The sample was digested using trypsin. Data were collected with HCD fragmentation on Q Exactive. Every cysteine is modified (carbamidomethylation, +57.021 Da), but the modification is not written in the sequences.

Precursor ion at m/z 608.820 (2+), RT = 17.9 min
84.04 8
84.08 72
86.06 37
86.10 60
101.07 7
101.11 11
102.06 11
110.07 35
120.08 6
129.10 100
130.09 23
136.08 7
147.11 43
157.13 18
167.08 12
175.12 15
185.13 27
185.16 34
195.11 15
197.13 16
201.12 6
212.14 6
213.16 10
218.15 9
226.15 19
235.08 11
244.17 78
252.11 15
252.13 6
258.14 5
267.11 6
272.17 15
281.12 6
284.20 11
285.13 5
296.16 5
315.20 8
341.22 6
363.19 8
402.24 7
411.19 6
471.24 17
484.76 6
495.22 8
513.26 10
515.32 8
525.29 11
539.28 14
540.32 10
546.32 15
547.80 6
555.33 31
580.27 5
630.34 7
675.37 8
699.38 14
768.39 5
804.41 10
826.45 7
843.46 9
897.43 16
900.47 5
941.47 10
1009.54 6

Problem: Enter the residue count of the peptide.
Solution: 10 residues long.

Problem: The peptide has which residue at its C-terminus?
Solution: Lysine (K).

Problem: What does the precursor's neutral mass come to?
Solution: Using (m/z − 1.00728) × 2, the mass is 1215.625 Da.

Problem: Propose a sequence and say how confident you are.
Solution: KFHEAQLSEK (confidence 99%)

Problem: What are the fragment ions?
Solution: y(1)-H2O+ at 129.10, K-NH3 immonium at 84.08, L/I immonium at 86.10, y(1)+ at 147.11, H immonium at 110.07, y(1)-NH3+ at 130.09, b(8)++ at 471.24, E immonium at 102.06, a(1)+ at 101.11, y(7)+ at 804.41, b(8)+ at 941.47, E-H2O immonium at 84.04, y(6)+ at 675.37, y(3)+ at 363.19, Q immonium at 101.07, F immonium at 120.08, y(2)-H2O+ at 258.14

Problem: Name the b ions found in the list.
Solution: b8.

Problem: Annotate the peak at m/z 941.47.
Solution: m/z 941.47 is labelled b(8)+, which refers to the first 8 residues (KFHEAQLS), charge 1+.

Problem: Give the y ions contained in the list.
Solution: y1, y3, y6 and y7.

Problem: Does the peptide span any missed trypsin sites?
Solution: Yes: after K1 (1 in all).